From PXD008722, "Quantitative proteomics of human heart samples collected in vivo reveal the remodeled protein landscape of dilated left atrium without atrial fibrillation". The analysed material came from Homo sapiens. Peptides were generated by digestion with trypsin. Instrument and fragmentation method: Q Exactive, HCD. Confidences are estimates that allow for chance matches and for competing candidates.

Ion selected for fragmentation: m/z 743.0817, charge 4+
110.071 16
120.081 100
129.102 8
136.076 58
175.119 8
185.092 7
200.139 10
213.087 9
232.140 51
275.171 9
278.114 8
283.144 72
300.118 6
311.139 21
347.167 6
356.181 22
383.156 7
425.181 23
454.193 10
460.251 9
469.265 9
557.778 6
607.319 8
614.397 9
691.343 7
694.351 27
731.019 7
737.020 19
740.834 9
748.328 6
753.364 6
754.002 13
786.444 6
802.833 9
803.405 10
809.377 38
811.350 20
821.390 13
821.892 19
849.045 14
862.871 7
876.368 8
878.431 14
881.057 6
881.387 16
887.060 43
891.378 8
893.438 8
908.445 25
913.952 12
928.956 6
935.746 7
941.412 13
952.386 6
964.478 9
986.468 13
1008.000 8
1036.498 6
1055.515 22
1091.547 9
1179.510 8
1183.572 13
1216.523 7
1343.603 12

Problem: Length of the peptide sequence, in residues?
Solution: Peptide length = 25 residues.

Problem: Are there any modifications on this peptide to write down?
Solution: Yes. On the peptide: carbamidomethylation on C15.

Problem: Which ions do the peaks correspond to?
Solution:
175.119  y1
232.140  y2
347.167  y3
460.251  y4
607.319  y5
694.351  y6
809.377  y7
908.445  y8
1055.515  y9
1183.572  y10
1343.603  y11
740.834  y12^2+
862.871  y14^2+
891.378  y15^2+
754.002  y19^3+
1216.523  y21^2+
811.350  y21^3+
849.045  y22^3+
887.060  y23^3+
941.412  y24^3+
311.139  b2
425.181  b3
1179.510  y20-NH3^2+
283.144  a2
278.114  YN internal
110.071  imm. H
120.081  imm. F
136.076  imm. Y

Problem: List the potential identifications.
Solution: FYNIGDQRGHGEDHC[+57.0215]QFVDSFLDGR
Estimated probability: 0.99

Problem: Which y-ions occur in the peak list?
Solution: y1, y2, y3, y4, y5, y6, y7, y8, y9, y10, y11, y12, y14, y15, y19, y21, y22, y23 and y24.

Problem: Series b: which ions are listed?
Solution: b2 and b3.

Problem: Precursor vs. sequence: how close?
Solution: Against the calculated m/z of 743.0810, the error is +1.0 ppm.